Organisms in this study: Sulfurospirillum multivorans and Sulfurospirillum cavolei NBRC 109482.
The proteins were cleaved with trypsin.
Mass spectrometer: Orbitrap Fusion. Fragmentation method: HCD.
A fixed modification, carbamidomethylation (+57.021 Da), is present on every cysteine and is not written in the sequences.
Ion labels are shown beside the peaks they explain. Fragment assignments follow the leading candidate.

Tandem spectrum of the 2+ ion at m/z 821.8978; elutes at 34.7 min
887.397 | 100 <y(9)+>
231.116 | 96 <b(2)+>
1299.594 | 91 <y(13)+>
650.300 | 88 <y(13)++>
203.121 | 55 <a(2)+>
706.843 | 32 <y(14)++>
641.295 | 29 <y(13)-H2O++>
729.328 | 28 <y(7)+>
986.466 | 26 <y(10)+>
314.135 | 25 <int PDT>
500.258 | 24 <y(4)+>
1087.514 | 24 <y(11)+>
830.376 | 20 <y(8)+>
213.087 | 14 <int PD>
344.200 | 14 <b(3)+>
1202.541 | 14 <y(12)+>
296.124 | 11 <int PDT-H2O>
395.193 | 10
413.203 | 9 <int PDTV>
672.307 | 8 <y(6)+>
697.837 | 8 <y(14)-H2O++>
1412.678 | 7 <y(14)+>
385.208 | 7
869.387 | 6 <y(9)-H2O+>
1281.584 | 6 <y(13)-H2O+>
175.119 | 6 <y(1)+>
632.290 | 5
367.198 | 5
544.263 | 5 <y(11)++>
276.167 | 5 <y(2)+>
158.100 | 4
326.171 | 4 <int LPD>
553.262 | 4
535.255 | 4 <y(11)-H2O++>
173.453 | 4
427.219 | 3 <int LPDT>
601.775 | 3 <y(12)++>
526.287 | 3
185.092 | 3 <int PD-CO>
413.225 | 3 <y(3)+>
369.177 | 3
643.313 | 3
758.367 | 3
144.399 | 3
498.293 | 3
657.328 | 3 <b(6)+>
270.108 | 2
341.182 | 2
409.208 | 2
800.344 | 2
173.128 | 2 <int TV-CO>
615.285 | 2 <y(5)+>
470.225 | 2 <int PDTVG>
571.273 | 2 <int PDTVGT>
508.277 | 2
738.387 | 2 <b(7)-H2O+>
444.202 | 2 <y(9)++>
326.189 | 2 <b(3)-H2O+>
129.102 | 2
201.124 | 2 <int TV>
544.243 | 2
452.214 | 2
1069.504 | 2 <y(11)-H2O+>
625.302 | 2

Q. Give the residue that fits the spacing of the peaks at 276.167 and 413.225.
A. Subtraction gives 137.058, which matches the residue mass of histidine (H) (137.059).

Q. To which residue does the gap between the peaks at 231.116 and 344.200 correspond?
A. The step is 113.084; leucine or isoleucine (L/I) has residue mass 113.084 and matches it.

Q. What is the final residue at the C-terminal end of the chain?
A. Arginine, i.e. R.

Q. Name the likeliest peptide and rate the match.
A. MVLPDTVGTGGDSHTR
Estimated confidence: 99%

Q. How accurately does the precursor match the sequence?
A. Against the calculated m/z of 821.8963, the error is +1.8 ppm.